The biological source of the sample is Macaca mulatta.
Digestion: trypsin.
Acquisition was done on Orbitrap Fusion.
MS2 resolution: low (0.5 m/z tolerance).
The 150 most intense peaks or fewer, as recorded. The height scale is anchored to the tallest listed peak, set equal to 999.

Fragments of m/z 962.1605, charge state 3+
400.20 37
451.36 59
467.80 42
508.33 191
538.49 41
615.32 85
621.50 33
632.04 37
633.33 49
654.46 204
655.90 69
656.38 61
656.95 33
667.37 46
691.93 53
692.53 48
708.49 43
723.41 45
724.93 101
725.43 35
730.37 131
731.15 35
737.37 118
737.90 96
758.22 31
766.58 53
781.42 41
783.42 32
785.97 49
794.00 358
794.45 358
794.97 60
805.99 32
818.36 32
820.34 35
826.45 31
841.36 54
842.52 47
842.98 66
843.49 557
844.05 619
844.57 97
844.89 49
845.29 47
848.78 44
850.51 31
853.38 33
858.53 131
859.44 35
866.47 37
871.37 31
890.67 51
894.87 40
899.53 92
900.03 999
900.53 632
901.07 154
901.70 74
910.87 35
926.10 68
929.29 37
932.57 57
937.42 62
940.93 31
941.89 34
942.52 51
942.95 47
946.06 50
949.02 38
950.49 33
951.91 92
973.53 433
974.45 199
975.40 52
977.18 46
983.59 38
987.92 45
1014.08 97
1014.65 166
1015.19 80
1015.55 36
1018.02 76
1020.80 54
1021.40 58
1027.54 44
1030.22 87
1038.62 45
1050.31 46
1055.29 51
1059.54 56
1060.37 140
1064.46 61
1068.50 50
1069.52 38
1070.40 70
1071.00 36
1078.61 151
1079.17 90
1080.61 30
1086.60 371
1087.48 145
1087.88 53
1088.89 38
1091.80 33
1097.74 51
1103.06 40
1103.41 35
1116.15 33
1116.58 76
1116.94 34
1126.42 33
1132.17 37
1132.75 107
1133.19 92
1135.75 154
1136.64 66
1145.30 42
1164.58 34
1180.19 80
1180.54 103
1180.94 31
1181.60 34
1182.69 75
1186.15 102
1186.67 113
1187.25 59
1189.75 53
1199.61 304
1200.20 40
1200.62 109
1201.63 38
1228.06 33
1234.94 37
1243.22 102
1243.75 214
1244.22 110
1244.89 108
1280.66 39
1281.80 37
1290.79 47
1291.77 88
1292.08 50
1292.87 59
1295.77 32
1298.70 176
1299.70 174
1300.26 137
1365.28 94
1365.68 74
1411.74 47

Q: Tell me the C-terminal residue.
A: H (histidine).

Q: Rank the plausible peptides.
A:
* [TMTpro]-HLVPVANDC[Carbamidomethyl]YIVLLDQDTNLMH	almost certain

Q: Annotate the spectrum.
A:
  400.20 y3
  615.32 y5
  730.37 y6
  858.53 y7
  973.53 y8
  1086.60 y9
  1199.61 y10
  1298.70 y11
  1411.74 y12
  654.46 b3
  850.51 b5
  737.37 b10++
  794.00 b11++
  843.49 b12++
  900.03 b13++
  1014.08 b15++
  1135.75 b17++
  1186.15 b18++
  1243.22 b19++
  1365.28 b21++
  1132.75 b8-H2O
  859.44 y7 iso1
  974.45 y8 iso1
  1087.48 y9 iso1